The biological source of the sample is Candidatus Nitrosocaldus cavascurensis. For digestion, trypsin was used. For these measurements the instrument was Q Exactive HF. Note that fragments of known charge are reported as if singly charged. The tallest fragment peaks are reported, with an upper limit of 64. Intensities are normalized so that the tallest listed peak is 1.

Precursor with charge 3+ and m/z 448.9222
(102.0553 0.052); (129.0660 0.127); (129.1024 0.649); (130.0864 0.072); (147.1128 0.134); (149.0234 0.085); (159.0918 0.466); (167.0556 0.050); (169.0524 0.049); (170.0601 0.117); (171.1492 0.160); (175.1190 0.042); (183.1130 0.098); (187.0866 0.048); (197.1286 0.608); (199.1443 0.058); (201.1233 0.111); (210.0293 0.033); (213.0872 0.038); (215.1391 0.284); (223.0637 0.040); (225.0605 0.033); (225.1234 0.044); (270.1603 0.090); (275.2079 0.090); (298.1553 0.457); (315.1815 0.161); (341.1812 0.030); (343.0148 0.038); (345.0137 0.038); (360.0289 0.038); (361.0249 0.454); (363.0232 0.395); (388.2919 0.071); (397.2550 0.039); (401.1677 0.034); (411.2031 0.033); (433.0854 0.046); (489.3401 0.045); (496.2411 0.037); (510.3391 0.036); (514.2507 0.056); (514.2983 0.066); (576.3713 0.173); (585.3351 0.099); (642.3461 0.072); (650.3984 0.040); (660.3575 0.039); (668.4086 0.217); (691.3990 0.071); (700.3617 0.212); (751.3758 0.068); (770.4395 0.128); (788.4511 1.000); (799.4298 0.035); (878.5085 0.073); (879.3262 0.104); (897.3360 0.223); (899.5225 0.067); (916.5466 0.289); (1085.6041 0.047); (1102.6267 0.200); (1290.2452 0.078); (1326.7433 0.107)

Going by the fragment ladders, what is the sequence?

The precursor's neutral mass is 1343.745 Da, given m/z 448.9222 and charge 3+.

y series | from C-terminus | start H2O + H+ (19.018):
y1 147.1128: +128.0950 = K
y2 275.2079: +128.0951 = K
y3 388.2919: +113.0840 = L/I
y4 489.3401: +101.0482 = T
y5 576.3713: +87.0312 = S
y6 691.3990: +115.0277 = D
y7 788.4511: +97.0521 = P
y8 916.5466: +128.0955 = K
y9 1102.6267: +186.0801 = W
Difference between MH+ and the last y ion: 242.13 = tentatively E + L/I, or K + N, order unknown

Result: <gap 242.13>WKPDSTLKK, incomplete where a mass is shown. L is written for L/I.

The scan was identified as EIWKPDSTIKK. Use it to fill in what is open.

The gap of 242.13 is EI, calculated 242.127.
The peptide's calculated mass is 1343.745 Da.

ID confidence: 99%
Fragment ions: 102.0553 is a1, 129.1024 is y1-H2O, 130.0864 is y1-NH3, 147.1128 is y1, 159.0918 is W immonium, 215.1391 is a2, 225.1234 is b2-H2O, 275.2079 is y2, 341.1812 is internal-KPD, 388.2919 is y3, 401.1677 is internal-PDST, 411.2031 is b3-H2O, 489.3401 is y4, 514.2507 is internal-PDSTI, 576.3713 is y5, 642.3461 is internal-PDSTIK, 691.3990 is y6, 751.3758 is b6-H2O, 770.4395 is y7-H2O, 788.4511 is y7, 899.5225 is y8-NH3, 916.5466 is y8, 1085.6041 is y9-NH3, 1102.6267 is y9